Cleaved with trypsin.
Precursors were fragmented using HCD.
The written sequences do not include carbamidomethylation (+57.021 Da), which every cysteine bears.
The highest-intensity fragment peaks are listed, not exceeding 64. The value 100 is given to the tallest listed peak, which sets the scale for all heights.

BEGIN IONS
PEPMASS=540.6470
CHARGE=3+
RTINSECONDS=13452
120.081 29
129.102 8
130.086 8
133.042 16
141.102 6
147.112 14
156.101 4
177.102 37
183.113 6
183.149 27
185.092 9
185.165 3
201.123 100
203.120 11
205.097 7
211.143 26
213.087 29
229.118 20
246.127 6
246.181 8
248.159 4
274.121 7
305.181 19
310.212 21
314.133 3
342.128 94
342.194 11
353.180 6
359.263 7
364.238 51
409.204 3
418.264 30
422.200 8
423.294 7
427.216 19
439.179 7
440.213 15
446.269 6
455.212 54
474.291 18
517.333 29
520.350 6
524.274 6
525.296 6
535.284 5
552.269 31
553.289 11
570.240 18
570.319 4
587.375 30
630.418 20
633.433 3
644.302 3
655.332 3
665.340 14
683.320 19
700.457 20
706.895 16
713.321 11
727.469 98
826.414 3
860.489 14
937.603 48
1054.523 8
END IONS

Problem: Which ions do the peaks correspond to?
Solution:
- 147.112: y1
- 248.159: y2
- 305.181: y3
- 418.264: y4
- 517.333: y5
- 630.418: y6
- 727.469: y7
- 364.238: y7++
- 937.603: y9
- 229.118: b2
- 570.240: b5
- 683.320: b6
- 129.102: y1-H2O
- 130.086: y1-NH3
- 201.123: a2
- 655.332: a6
- 183.149: int(LP-CO)
- 185.092: int(PD-CO)
- 211.143: int(LP)
- 213.087: int(PD)
- 310.212: int(PLV)
- 342.128: int(PDE)
- 423.294: int(LPLV)
- 455.212: int(LPDE)
- 520.350: int(PLPLV)
- 633.433: int(PLPLVI)

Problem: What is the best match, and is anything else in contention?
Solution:
- DLPDEIPLPLVIGTK (prob. 99%)
Likely also present: GFPPSASLCLLDLVK (3+, m/z 539.63): b2 205.097, y2 246.181, y3 359.263, y4 474.291, y5 587.375, b7 644.302, y6 700.457, y7 860.489